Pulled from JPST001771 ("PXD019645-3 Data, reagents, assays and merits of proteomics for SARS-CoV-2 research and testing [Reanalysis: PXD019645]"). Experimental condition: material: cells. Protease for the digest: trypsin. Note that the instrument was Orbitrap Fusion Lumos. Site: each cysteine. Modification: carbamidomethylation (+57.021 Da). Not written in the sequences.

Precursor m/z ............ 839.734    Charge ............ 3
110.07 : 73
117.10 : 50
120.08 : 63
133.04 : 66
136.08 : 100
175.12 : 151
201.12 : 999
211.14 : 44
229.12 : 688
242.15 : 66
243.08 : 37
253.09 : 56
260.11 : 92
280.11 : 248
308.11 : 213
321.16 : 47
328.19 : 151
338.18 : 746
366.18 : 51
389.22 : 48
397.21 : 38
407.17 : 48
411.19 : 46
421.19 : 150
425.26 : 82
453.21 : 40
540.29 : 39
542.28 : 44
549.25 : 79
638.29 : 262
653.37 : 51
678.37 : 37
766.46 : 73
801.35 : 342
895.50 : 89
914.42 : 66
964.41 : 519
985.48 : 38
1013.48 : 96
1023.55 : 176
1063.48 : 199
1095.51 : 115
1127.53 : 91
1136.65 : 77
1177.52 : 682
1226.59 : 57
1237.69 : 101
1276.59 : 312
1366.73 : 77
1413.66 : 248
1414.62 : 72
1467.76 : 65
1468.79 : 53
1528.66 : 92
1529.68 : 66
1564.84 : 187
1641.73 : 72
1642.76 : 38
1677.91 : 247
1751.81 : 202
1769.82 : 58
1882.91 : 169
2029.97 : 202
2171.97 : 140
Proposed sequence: DLVCFLQLDHVNVYYGQDYR (0.99)
Modified residues: only the fixed ones
Molecular formula: C114H165N29O34S
Calculated mass: 2516.1794 Da
Intensity explained: 78%
Backbone bonds with an ion: 16 of 19
Order taken from the database: D1-L2, Q7-L8, G16-Q17
Peaks accounted for: 201.12 is a_2; 338.18 is y_2; 229.12 is b_2; 1177.52 is y_9; 964.41 is y_7; 801.35 is y_6; 1276.59 is y_10; 638.29 is y_5; 1413.66 is y_11; 280.11 is internal CF-CO; 308.11 is internal CF; 2029.97 is y_16; 1751.81 is y_14-H2O; 1063.48 is y_8; 1882.91 is y_15; 175.12 is y_1; 328.19 is b_3; 421.19 is internal CFL; 2171.97 is y_17-H2O; 1095.51 is y_17++; 136.08 is Y immonium; 1528.66 is y_12; 260.11 is internal VC; 549.25 is internal CFLQ; 110.07 is H immonium; 242.15 is internal LQ; 133.04 is C(cam) immonium; 120.08 is F immonium; 1769.82 is y_14; 253.09 is internal DH; 366.18 is internal LDH; 389.22 is internal FLQ; 407.17 is internal VCF; 321.16 is y_2-NH3; 453.21 is y_3
Looks chimeric with: LPTETLQELLDLHR/2 at m/z 839.46, with 211.14 is b_2; 425.26 is y_3; 540.29 is y_4; 542.28 is b_5; 653.37 is y_5; 766.46 is y_6; 895.50 is y_7; 1023.55 is y_8; 1237.69 is y_10; 1366.73 is y_11; 1564.84 is y_13